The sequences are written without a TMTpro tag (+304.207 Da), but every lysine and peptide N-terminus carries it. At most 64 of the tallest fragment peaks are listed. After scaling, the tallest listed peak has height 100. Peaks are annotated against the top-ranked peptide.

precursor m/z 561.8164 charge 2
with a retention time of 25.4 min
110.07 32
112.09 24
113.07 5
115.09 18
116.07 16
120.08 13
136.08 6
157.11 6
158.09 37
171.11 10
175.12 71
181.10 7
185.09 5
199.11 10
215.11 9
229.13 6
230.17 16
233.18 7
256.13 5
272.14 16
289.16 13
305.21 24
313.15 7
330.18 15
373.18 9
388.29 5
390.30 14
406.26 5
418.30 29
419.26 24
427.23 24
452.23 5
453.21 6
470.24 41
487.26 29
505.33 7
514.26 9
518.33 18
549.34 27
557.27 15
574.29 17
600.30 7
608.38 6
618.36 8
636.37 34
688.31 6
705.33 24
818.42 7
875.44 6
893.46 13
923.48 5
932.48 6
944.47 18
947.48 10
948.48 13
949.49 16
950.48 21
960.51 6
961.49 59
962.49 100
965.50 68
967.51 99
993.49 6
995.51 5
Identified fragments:
175.12  y1
289.16  y3
487.26  y5
574.29  y6
705.33  y7
418.30  b1
549.34  b2
636.37  b3
157.11  y1-H2O
158.09  y1-NH3
215.11  y2-NH3
272.14  y3-NH3
373.18  y4-NH3
470.24  y5-NH3
557.27  y6-NH3
688.31  y7-NH3
618.36  b3-H2O
390.30  a1
608.38  a3
256.13  int. PTG
313.15  int. PTGG
112.09  immonium R-NH3
305.21  tag ion
Proposed peptide: LMSPTGGR (prob. 0.99)
PTMs: only the fixed ones
Molecular formula: C41[13C]7H84N12[15N]2O14S
Error: -0.5 ppm
Bond coverage: 5 of 7
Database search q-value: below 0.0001
Observed mass: 1121.618 Da
Residues whose order the peaks leave open: P4-T5

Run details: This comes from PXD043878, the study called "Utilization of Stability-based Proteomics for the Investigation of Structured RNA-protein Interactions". The sample analysed here came from Homo sapiens. Sample details: strain: LNCaP; material: nuclear lysate. The digesting enzyme was trypsin. These are HCD spectra acquired on Orbitrap Exploris 480.